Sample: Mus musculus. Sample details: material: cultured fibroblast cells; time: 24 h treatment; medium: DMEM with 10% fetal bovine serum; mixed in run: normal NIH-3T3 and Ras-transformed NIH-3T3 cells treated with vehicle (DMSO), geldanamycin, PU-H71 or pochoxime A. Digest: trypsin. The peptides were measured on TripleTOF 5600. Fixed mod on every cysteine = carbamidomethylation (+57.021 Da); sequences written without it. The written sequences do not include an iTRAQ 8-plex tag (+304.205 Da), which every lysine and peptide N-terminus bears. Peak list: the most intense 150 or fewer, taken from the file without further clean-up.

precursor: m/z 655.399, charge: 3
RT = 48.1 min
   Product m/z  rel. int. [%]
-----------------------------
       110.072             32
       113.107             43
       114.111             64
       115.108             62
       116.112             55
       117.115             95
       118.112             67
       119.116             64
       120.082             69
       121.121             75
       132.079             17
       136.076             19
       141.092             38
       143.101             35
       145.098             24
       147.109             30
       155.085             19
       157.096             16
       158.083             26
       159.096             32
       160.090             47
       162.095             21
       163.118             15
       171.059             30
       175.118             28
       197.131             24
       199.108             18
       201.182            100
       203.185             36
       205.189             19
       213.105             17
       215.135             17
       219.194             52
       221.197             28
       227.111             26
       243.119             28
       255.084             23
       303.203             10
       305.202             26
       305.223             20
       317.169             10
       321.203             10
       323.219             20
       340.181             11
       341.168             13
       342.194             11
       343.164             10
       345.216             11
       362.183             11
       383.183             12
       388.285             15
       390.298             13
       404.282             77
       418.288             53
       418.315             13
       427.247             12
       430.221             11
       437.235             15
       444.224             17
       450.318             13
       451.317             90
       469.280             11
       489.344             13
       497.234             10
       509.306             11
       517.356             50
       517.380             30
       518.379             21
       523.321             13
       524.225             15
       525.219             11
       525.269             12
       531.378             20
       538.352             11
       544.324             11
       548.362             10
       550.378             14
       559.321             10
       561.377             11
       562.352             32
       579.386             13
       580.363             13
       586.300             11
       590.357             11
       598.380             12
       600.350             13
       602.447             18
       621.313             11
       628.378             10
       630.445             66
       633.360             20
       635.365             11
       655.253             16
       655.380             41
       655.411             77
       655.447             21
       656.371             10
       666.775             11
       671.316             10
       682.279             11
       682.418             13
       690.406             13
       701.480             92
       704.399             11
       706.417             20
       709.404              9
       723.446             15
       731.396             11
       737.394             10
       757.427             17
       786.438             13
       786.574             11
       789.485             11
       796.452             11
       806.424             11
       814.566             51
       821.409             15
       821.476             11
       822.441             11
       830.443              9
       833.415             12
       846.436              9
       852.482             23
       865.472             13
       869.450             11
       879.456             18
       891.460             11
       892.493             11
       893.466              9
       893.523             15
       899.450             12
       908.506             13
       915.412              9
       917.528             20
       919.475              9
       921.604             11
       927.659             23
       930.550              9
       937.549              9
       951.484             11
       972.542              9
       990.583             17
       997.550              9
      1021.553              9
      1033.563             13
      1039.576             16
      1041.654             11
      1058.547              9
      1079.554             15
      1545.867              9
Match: VLIALLESNQQK (99%)
Modifications: only the fixed ones; Calculated monoisotopic mass: 1963.1927 Da; Bond coverage: 10 of 11; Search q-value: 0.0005; Species: Mus musculus
Peak labels:
reporter ion: 117.12
b4: 701.48
y1: 451.32
b1: 404.28
reporter ion: 121.12
reporter ion: 118.11
b3: 630.45
reporter ion: 119.12
reporter ion: 114.11
reporter ion: 115.11
reporter ion: 116.11
b5: 814.57
b2: 517.36
reporter ion: 113.11
y2-NH3: 562.35
b6: 927.66
a3: 602.45
y2: 579.39
y3-NH3: 690.41
y5: 908.51
y4: 821.48
a5: 786.57